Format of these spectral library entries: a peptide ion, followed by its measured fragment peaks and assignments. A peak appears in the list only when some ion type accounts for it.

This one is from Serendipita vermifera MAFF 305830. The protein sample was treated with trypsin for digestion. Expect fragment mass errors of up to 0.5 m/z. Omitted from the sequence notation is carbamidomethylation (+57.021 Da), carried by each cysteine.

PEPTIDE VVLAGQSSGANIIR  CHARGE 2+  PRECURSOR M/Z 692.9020
288.3 20 y2
312.3 11 b3
355.3 5 a4
383.4 10 b4
401.5 8 y3
412.2 4 a5
440.3 8 b5
501.8 4 y10^2
515.3 35 y4
537.4 8 y11^2
551.4 8 b6-NH3
568.4 26 b6
585.1 27 y12-H2O^2
586.5 18 y5
593.9 100 y12^2
637.4 7 b7-H2O
643.4 50 y6
655.5 17 b7
684.0 39 parent-H2O^2
724.5 11 b8-H2O
730.3 60 y7
742.4 11 b8
781.4 6 b9-H2O
817.5 83 y8
852.5 7 b10-H2O
870.6 15 b10
927.5 2 y9-H2O
928.6 2 y9-NH3
945.6 28 y9
966.5 3 b11-H2O
967.5 3 b11-NH3
984.4 13 b11
1002.4 91 y10
1056.5 3 y11-NH3
1073.5 47 y11
1079.4 7 b12-H2O
1097.5 35 b12
1186.7 15 y12
1192.5 5 b13-H2O
1210.5 26 b13
Match confidence: near certain, 99%

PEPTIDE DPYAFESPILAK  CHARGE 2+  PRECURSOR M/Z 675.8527
218.4 3 y2
331.3 8 y3
348.2 4 a3
376.2 27 b3
379.5 3 y7^2
419.2 6 a4
447.3 35 b4
448.2 3 b4 isotope
541.5 18 y5
570.0 14 y10^2
576.3 3 b5-H2O
594.4 19 b5
595.3 7 b5 isotope
628.5 51 y6
629.6 14 y6 isotope
666.9 24 parent-H2O^2
723.3 29 b6
757.6 60 y7
758.6 4 y7 isotope
810.4 8 b7
904.5 100 y8
905.6 21 y8 isotope
975.4 46 y9
1020.7 20 b9
1133.6 6 b10
1134.7 3 b10 isotope
1204.9 3 b11
Match confidence: near certain, 99%

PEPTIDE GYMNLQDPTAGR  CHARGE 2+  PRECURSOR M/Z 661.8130
232.2 21 y2
303.3 9 y3
501.3 93 y5
502.3 6 y5 isotope
551.9 40 y10^2
562.3 38 b5-NH3
579.4 19 b5
616.4 100 y6
617.4 14 y6 isotope
653.1 66 parent-H2O^2
707.4 15 b6
744.4 100 y7
745.3 10 y7 isotope
804.4 6 b7-H2O
805.3 12 b7-NH3
822.6 13 b7
857.6 34 y8
954.6 10 y9-NH3
971.4 67 y9
972.5 8 y9 isotope
1020.6 11 b9
1074.5 9 b10-NH3
1091.7 19 b10
1092.6 10 b10 isotope
1148.5 7 b11
Match confidence: near certain, 99%

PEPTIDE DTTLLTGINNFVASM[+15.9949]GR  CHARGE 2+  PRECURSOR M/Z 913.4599
431.2 19 b4
466.4 32 y4
537.4 72 y5
538.4 21 y5 isotope
544.4 14 b5
627.4 54 b6-H2O
636.3 47 y6
702.6 25 b7
755.3 30 y14^2
797.5 73 b8-H2O
897.6 55 y8
898.5 30 y8 isotope
904.4 15 parent-H2O^2
1011.4 100 y9
1124.7 30 y10
1181.5 87 y11
1182.6 71 y11 isotope
1282.5 39 y12
1283.4 18 y12 isotope
1343.8 22 b13-NH3
1344.8 15 b13-NH3 isotope
1360.6 23 b13
1361.8 14 b13 isotope
Match confidence: near certain, 99%

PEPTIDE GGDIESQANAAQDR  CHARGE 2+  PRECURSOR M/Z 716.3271
290.1 23 y2
315.2 14 a4
418.2 34 y3
472.2 32 b5
489.3 79 y4
560.3 63 y5
602.0 9 y11^2
674.3 95 y6
675.2 18 y6 isotope
687.3 32 b7
707.5 100 parent-H2O^2
740.3 12 b8-H2O
745.3 81 y7
746.5 20 y7 isotope
758.3 35 b8
855.4 13 y8-H2O or b9-NH3
872.3 18 b9
873.5 47 y8
925.4 12 b10-H2O
926.4 19 b10-NH3
943.3 66 b10
944.2 10 b10 isotope
960.4 100 y9
961.5 26 y9 isotope
1014.4 12 b11
1015.4 10 b11 isotope
1089.5 56 y10
1090.7 14 y10 isotope
1142.4 15 b12
1257.5 9 b13
Match confidence: near certain, 99%